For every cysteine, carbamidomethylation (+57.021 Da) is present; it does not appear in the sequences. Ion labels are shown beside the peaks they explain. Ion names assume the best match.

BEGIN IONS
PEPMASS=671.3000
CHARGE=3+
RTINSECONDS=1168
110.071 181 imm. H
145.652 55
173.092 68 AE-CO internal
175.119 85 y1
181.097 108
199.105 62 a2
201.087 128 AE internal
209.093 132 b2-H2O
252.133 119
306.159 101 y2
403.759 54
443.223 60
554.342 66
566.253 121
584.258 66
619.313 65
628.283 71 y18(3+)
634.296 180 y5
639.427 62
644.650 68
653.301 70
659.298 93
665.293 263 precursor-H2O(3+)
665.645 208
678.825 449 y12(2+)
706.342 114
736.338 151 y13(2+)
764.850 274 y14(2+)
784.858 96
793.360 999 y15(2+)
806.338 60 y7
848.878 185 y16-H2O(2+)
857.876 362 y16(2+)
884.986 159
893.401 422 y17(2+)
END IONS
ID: EPAEGGDGSHRLGDAQEMR
Assignment confidence: 0.99
Modifications: none | Formula: C79H126N28O32S | Calculated monoisotopic mass: 2010.8814 Da | Mass error: -1.6 ppm | Intensity explained: 72% | Bonds covered: 11 of 18 | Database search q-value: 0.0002 | Protein match: Synaptic vesicle membrane protein VAT-1 homolog-like (Vat1l, Q80TB8) | Protein's organism: Mus musculus | Order taken from the database: G8-L12, G13-D14, A15-E17

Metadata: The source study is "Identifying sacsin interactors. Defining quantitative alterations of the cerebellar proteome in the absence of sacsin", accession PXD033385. The study's record names Homo sapiens and Mus musculus. Enzyme: trypsin. Method used for fragmentation: HCD.